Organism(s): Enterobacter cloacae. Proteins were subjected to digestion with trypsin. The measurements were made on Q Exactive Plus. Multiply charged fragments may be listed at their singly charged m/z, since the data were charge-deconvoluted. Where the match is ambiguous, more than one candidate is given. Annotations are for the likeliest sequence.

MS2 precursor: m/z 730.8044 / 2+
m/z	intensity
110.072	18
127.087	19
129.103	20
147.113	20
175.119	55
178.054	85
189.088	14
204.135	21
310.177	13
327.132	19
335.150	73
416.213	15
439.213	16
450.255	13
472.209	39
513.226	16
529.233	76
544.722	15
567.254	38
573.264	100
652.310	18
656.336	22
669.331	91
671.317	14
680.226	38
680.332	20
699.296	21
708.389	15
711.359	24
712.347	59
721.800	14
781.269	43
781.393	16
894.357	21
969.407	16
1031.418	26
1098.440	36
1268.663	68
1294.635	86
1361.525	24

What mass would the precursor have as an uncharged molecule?
It comes to 1459.594 Da, via (m/z − 1.00728) × 2.

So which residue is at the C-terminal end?
R (arginine).

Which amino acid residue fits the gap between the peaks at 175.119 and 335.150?
Observed difference: 160.031. Matching residue: cysteine (C) with carbamidomethylation. Residue mass: 160.031.

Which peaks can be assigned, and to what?
175.119 y1; 335.150 y2; 472.209 y3; 529.233 y4; 680.226 y5; 781.269 y6; 894.357 y7; 1031.418 y8; 544.722 y9^2; 1361.525 y12; 567.254 b6; 680.332 b7; 781.393 b8; 721.800 prec-H2O^2; 110.072 immonium H

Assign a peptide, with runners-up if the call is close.
VSGEGHITC(+47.98)GHC(+57.02)R (confidence 90%)

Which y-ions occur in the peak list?
y1, y2, y3, y4, y5, y6, y7, y8, y9 and y12.